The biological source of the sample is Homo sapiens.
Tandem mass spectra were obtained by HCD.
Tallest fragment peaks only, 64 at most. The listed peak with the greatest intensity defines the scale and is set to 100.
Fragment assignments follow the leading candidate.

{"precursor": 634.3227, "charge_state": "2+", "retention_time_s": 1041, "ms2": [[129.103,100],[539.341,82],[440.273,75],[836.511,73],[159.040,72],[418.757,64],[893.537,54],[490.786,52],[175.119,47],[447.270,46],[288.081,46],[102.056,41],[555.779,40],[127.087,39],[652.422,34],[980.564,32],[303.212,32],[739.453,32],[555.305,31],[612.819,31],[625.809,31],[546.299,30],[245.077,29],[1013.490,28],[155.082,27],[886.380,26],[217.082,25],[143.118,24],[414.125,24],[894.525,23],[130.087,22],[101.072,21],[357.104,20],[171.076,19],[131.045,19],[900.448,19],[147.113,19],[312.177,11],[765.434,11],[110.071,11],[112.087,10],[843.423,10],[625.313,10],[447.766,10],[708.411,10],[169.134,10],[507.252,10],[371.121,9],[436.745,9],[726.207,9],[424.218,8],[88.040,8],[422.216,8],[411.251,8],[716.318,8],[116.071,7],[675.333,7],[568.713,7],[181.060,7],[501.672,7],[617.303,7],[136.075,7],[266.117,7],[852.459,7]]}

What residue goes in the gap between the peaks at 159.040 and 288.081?
The gap equals 129.041 and corresponds to glutamate (E), which has a residue mass of 129.043.

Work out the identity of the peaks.
y1 at 147.113; y2 at 303.212; y3 at 440.273; y4 at 539.341; y5 at 652.422; y6 at 739.453; y7 at 836.511; y7++ at 418.757; y8 at 893.537; y8++ at 447.270; y9 at 980.564; y9++ at 490.786; y10++ at 555.305; b1 at 159.040; b2 at 288.081; y1-H2O at 129.103; y1-NH3 at 130.087; y10-H2O++ at 546.299; b3-H2O at 357.104; b4-H2O at 414.125; a1 at 131.045; parent-H2O++ at 625.313; parent-NH3++ at 625.809; internal GP-CO at 127.087; internal GP at 155.082; internal ES at 217.082; imm D at 88.040; imm E at 102.056; imm H at 110.071; imm R-NH3 at 112.087

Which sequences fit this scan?
[+43.0058]-DESGPSIVHRK (very strong)

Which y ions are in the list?
y1, y2, y3, y4, y5, y6, y7, y8, y9 and y10.